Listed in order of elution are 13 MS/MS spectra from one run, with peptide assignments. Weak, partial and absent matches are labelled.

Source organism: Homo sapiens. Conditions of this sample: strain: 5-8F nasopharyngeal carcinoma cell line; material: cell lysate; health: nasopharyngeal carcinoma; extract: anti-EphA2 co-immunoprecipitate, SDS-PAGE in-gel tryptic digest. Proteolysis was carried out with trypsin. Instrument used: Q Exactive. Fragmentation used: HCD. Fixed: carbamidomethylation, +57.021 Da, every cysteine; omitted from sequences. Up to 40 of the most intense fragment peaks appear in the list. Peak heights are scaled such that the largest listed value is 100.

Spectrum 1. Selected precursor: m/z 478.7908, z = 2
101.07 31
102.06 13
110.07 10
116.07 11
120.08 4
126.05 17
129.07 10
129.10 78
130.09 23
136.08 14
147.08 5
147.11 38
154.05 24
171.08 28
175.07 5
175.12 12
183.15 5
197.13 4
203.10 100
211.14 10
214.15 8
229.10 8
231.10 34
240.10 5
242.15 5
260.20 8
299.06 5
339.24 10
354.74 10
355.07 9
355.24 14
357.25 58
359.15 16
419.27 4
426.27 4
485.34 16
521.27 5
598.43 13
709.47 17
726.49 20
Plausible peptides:
1. SE(me)QLKPLK - probable, 85%
Identified fragments: 101.07 imm(Q), 129.10 y1-H2O, 130.09 y1-NH3, 147.11 y1, 183.15 internal-PL-CO, 203.10 a2, 211.14 internal-PL, 214.15 internal-QL-CO, 231.10 b2, 242.15 internal-QL, 260.20 y2, 339.24 y3-H2O, 357.25 y3, 359.15 b3, 426.27 y7-H2O++, 485.34 y4, 598.43 y5, 726.49 y6

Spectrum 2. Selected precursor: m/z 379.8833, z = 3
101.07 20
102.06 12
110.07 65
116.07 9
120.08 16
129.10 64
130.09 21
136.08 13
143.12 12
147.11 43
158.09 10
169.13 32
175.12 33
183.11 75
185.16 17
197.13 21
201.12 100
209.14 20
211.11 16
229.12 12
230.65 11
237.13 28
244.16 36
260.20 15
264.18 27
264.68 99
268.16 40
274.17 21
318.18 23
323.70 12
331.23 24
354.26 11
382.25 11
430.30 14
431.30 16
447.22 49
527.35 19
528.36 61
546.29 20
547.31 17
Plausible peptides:
1. HVKLNVEE(me)R - probable, 85%
2. HVKLNVE(me)ER - outside chance, 5%
The site of the modification is ambiguous.
Identified fragments (first sequence): 102.06 imm(E), 110.07 imm(H), 158.09 y1-NH3, 175.12 y1, 209.14 a2, 230.65 b4-H2O++, 237.13 b2, 318.18 y2, 447.22 y3, 546.29 y4

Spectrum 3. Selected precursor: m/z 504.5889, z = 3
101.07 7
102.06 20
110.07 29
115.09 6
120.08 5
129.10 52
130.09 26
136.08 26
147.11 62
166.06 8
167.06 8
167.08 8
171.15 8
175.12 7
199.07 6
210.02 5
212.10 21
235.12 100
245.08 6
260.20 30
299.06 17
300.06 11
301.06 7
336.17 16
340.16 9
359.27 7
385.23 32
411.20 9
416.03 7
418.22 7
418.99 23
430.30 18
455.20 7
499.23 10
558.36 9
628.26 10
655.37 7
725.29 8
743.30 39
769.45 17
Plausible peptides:
1. PHTYEDPNQAVLK - secure, 99%
Identified fragments: 101.07 imm(Q), 102.06 imm(E), 110.07 imm(H), 129.10 y1-H2O, 130.09 y1-NH3, 136.08 imm(Y), 147.11 y1, 212.10 internal-PN, 235.12 b2, 245.08 internal-ED, 260.20 y2, 336.17 b3, 340.16 internal-PNQ, 359.27 y3, 385.23 y7++, 411.20 internal-PNQA, 430.30 y4, 499.23 b4, 558.36 y5, 628.26 b5, 655.37 y6-NH3, 725.29 b6-H2O, 743.30 b6, 769.45 y7

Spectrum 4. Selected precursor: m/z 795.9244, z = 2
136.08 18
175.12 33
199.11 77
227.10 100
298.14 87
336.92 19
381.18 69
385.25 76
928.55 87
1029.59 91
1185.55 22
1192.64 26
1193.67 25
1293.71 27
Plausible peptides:
1. PEATYTTSGGKIPIR - probable, 90%
Identified fragments: 136.08 imm(Y), 175.12 y1, 199.11 a2, 227.10 b2, 298.14 b3, 381.18 b4-H2O, 385.25 y3, 928.55 y9, 1029.59 y10, 1192.64 y11, 1293.71 y12

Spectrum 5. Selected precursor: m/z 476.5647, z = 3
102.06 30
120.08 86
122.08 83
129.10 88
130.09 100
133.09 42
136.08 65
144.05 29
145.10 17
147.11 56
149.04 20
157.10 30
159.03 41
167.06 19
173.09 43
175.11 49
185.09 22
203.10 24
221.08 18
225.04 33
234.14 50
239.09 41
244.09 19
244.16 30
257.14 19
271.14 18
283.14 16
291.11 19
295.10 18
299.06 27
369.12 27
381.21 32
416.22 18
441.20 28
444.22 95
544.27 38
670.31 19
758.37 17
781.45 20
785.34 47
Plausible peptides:
1. ARQ(deam)SPEDVYFSK - probable, 95%
Identified fragments: 102.06 imm(E), 120.08 imm(F), 129.10 y1-H2O, 130.09 y1-NH3, 136.08 imm(Y), 147.11 y1, 157.10 internal-SP-CO, 185.09 internal-SP, 234.14 y2, 271.14 b5++, 381.21 y3, 416.22 a4, 441.20 internal-PEDV, 444.22 b4, 544.27 y4, 670.31 b6, 758.37 y6, 785.34 b7

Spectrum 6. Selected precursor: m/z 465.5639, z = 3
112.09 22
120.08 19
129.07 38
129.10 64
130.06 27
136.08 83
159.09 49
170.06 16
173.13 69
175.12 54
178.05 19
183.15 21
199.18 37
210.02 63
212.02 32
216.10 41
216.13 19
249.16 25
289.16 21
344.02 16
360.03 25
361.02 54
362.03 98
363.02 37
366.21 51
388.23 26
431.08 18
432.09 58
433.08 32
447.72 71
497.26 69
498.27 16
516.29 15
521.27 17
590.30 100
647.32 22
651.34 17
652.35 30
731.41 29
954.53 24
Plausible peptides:
1. TNWVYRGEAE(me)R - uncertain, 40%
2. TNWVYRGE(me)AER - uncertain, 40%
3. TNWVYR(me)GEAER - outside chance, 10%
The site of the modification is ambiguous.
Identified fragments (first sequence): 112.09 imm(R-NH3), 136.08 imm(Y), 159.09 imm(W), 175.12 y1, 216.10 b2, 447.72 y7++, 497.26 y8++, 590.30 y9++, 647.32 y10++

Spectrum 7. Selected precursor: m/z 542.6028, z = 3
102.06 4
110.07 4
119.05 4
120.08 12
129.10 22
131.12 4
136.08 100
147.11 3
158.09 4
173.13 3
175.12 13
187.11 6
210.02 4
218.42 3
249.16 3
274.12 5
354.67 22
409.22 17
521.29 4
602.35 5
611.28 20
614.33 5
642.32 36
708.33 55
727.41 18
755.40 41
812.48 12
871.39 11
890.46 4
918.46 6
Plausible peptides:
1. E(me)RPSSAIYPSDSFR - outside chance, 30%
2. ER(me)PSSAIYPSDSFR - outside chance, 5%
The site of the modification is ambiguous.
Identified fragments (first sequence): 120.08 imm(F), 136.08 imm(Y), 158.09 y1-NH3, 175.12 y1, 354.67 y6++, 409.22 y3, 611.28 y5, 614.33 a6, 642.32 b6, 708.33 y6, 727.41 a7, 755.40 b7, 871.39 y7, 918.46 b8

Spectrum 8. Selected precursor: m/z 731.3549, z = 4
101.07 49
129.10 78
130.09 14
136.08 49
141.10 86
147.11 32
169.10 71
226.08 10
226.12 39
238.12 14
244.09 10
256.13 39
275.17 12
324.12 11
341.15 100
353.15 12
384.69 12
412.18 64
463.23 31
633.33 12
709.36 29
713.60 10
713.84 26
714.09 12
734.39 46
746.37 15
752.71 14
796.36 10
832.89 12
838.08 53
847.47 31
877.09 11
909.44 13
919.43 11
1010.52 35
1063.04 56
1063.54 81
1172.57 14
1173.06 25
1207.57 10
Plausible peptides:
1. APQDPASMPCTR(me)PPSAPHYLTAVGMGAK - outside chance, 35%
Identified fragments: 101.07 imm(Q), 129.10 y1-H2O, 130.09 y1-NH3, 136.08 imm(Y), 141.10 a2, 147.11 y1, 169.10 b2, 226.12 internal-PQ, 238.12 internal-PAS-H2O, 244.09 internal-QD, 256.13 internal-PAS, 275.17 y3, 341.15 internal-PQD, 412.18 b4, 463.23 y5, 633.33 y7, 713.60 y27++++, 734.39 y8, 752.71 y21+++, 847.47 y9, 1063.04 y20++, 1063.54 y20++ isotope

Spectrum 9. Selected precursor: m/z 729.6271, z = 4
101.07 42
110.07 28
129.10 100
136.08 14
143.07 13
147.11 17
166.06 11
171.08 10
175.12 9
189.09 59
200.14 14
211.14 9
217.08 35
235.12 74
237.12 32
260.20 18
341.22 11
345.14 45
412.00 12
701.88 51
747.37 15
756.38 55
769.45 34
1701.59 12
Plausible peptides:
1. SEQLKPLKTYVDPHTYEDPNQAVLK selected as M+2 - probable, 90%
Identified fragments: 101.07 imm(Q), 110.07 imm(H), 129.10 y1-H2O, 136.08 imm(Y), 147.11 y1, 189.09 a2, 211.14 internal-PL, 217.08 b2, 235.12 internal-PH, 260.20 y2, 345.14 b3, 701.88 b12++, 747.37 y13-H2O++, 756.38 y13++, 769.45 y7

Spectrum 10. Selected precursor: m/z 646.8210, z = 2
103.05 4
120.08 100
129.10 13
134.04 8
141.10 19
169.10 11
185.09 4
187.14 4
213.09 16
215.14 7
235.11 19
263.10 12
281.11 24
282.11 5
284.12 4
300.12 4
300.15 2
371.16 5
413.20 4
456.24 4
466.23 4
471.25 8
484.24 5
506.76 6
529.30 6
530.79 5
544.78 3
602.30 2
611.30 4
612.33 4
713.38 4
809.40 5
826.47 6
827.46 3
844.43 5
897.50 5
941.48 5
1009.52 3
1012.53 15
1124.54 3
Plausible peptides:
1. APDSLKTLADFD - secure, 99%
Identified fragments: 120.08 imm(F), 134.04 y1, 141.10 a2, 169.10 b2, 185.09 internal-PD-CO, 187.14 internal-TL-CO, 213.09 internal-PD, 215.14 internal-TL, 263.10 y2-H2O, 281.11 y2, 284.12 b3, 300.12 internal-PDS, 371.16 b4, 413.20 internal-PDSL, 456.24 a5, 466.23 b5-H2O, 484.24 b5, 506.76 b10++, 602.30 y11-H2O++, 611.30 y11++, 612.33 b6, 713.38 b7, 809.40 y7, 826.47 b8, 897.50 b9, 1009.52 y9, 1012.53 b10, 1124.54 y10

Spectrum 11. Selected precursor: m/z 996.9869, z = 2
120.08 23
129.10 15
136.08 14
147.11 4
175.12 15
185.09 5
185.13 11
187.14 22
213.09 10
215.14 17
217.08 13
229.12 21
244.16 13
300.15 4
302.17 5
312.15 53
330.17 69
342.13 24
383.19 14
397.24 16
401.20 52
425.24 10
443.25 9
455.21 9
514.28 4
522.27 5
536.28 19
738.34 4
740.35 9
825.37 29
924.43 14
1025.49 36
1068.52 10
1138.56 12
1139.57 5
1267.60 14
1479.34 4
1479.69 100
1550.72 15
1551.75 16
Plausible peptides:
1. IDTIAPDEITVSSDFE(me)AR - favoured, 75%
2. IDTIAPDEITVSSD(me)FEAR - outside chance, 10%
The site of the modification is ambiguous.
Identified fragments (first sequence): 120.08 imm(F), 175.12 y1, 185.09 internal-PD-CO, 185.13 internal-IA, 187.14 internal-TI-CO, 213.09 internal-PD, 215.14 internal-TI, 217.08 internal-DT, 229.12 b2, 302.17 a3, 312.15 b3-H2O, 330.17 b3, 342.13 internal-PDE, 401.20 internal-DTIA, 425.24 b4-H2O, 443.25 b4, 455.21 internal-PDEI, 514.28 b5, 536.28 y4, 738.34 y6, 740.35 y13++, 825.37 y7, 924.43 y8, 1025.49 y9, 1479.69 y13, 1550.72 y14

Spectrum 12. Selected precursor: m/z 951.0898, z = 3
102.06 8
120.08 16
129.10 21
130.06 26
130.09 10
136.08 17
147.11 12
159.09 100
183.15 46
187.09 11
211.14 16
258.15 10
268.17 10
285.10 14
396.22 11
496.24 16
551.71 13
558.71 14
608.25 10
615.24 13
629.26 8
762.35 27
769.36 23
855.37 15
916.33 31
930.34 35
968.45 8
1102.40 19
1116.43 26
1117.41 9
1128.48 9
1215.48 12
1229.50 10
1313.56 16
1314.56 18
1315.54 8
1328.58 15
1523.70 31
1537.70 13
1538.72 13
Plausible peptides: not identified

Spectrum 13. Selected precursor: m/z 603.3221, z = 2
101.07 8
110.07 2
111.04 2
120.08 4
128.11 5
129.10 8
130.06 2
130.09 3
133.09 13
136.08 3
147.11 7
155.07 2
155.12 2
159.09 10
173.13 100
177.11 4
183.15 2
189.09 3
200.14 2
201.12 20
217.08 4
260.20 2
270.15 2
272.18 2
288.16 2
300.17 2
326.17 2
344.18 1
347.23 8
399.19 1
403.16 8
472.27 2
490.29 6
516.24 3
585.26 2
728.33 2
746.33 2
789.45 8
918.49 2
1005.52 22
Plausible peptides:
1. TVSEWLE(me)SIK - probable, 90%
Identified fragments: 129.10 y1-H2O, 130.09 y1-NH3, 147.11 y1, 159.09 imm(W), 173.13 a2, 189.09 internal-SE-CO, 201.12 b2, 217.08 internal-SE, 260.20 y2, 270.15 b3-H2O, 272.18 internal-WL-CO, 288.16 b3, 300.17 internal-WL, 326.17 internal-LE(me)S-H2O, 344.18 internal-LE(me)S, 347.23 y3, 399.19 b4-H2O, 403.16 internal-SEW, 472.27 y4-H2O, 490.29 y4, 516.24 internal-SEWL, 585.26 b5-H2O, 789.45 y6, 918.49 y7, 1005.52 y8